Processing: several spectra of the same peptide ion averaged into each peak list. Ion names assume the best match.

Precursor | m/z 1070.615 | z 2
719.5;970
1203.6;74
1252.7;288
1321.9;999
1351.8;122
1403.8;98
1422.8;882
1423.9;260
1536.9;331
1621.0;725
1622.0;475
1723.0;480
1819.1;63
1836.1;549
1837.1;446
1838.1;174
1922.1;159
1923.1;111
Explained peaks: 1536.9 y11; 1723.0 y13 +SV; 719.5 b4; 1321.9 b7 +AVK(itraq8); 1621.0 b10 +PSD; 1403.8 y10-H2O; 1622.0 b10 13C
Match: (itraq8)-ISVDAVK(itraq8)PSDTFPR
Reliability: high, 90%
Theoretical neutral mass: 2139.2149 Da | Intensity explained: 57% | Organism: Arabidopsis thaliana | Order not fixed by the main ion series: S2-V3, A5-K7, P8-D10, T11-R14

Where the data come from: Organism: Arabidopsis thaliana. Fragmentation: CID. MS2 resolution: low (0.5 m/z tolerance).